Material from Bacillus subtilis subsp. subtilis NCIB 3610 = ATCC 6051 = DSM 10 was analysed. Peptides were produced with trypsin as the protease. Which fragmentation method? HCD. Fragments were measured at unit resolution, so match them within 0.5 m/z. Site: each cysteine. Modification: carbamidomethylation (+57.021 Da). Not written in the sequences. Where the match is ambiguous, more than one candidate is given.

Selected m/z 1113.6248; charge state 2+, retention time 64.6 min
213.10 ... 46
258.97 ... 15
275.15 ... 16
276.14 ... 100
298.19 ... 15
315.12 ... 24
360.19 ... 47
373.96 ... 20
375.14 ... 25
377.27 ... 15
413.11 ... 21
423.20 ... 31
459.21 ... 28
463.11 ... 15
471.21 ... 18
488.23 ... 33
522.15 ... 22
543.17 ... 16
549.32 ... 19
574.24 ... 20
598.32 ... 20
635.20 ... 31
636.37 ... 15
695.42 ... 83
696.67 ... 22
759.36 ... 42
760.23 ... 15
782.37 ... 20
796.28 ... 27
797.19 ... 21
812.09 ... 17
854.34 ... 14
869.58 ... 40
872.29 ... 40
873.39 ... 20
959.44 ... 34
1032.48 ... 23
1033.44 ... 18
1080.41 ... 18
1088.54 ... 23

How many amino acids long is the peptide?
The peptide is 18 residues long.

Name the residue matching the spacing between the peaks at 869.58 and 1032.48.
Gap of 162.90 observed, consistent with residue mass 163.06 for tyrosine (Y).

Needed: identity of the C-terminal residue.
Lysine, i.e. K.

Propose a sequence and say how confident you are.
IVFQFPLYWYSSPPLLKK
Match confidence: near certain, 99%

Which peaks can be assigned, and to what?
275.15 y2, 598.32 y5, 695.42 y6, 782.37 y7, 869.58 y8, 1032.48 y9, 213.10 b2, 360.19 b3, 488.23 b4, 635.20 b5, 471.21 b4-NH3, 636.37 b5 isotope, 1033.44 y9 isotope